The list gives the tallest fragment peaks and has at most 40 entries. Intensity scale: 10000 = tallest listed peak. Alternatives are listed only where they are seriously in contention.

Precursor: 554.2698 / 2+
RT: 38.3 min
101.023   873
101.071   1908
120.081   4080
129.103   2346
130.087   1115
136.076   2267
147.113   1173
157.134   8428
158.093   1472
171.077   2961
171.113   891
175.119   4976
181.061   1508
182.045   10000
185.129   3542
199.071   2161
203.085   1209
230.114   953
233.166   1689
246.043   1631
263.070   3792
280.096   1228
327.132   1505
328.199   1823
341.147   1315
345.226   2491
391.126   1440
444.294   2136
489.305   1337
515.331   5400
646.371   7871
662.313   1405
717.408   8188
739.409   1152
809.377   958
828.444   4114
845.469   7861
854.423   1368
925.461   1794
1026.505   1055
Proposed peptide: DM(+15.99)QAMAVGLR
Match confidence: 99%
Chemical formula: C44H78N14O15S2; Theoretical neutral mass: 1106.5213 Da; Mass error: +3.4 ppm; Backbone bonds with an ion: 7 of 9; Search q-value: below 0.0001; Protein match: Tyrosine phenol-lyase (tpl, A0A0B7GY79); Position in protein: 304-313; Residues whose order the peaks leave open: D1-M2, G8-L9
Peak annotations: 101.071 -> imm. Q | 158.093 -> y1-NH3 | 171.113 -> internal-AV | 175.119 -> y1 | 199.071 -> b2-CH4SO | 203.085 -> internal-AM | 263.070 -> b2 | 327.132 -> b3-CH4SO | 328.199 -> y3-NH3 | 345.226 -> y3 | 391.126 -> b3 | 444.294 -> y4 | 515.331 -> y5 | 646.371 -> y6 | 717.408 -> y7 | 828.444 -> y8-NH3 | 845.469 -> y8

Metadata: Sample conditions: material: cell pellet. The sample was digested using trypsin. The spectra were recorded on Q Exactive.